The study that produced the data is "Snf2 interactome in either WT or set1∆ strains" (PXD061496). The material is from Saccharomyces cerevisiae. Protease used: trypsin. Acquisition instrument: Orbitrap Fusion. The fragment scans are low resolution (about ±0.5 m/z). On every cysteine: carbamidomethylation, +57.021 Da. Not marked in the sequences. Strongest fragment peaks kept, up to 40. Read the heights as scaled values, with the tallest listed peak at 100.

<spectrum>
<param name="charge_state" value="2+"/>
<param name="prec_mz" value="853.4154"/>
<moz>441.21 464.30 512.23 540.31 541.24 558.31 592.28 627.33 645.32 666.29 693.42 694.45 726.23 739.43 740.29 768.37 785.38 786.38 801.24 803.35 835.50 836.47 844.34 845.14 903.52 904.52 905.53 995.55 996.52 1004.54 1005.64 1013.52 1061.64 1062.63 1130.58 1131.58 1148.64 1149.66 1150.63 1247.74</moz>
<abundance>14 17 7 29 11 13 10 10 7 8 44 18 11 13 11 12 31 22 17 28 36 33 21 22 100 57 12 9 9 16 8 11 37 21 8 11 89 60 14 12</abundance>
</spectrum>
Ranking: {"NS[Formyl]QTVSGTPITQTESK": "tentative", "[Formyl]-NSQTVSGTPITQTESK": "doubtful", "NSQT[Formyl]VSGTPITQTESK": "doubtful"}
The peaks do not settle the modification site.
Protein: Transcription regulatory protein SNF2 (SNF2, P22082)
What each peak is under the best match: 441.21 [b4-H2O], 464.30 [y4], 540.31 [b5-H2O], 558.31 [b5], 592.28 [y5], 627.33 [b6-H2O], 645.32 [b6], 693.42 [y6], 694.45 [y6 M+1], 785.38 [b8-H2O], 803.35 [b8], 844.34 [precursor-H2O 2+], 903.52 [y8], 904.52 [y8 M+1], 995.55 [b10-H2O], 996.52 [b10-NH3], 1004.54 [y9], 1005.64 [y9 M+1], 1013.52 [b10], 1061.64 [y10], 1062.63 [y10 M+1], 1130.58 [y11-H2O], 1131.58 [y11-NH3], 1148.64 [y11], 1149.66 [y11 M+1], 1247.74 [y12]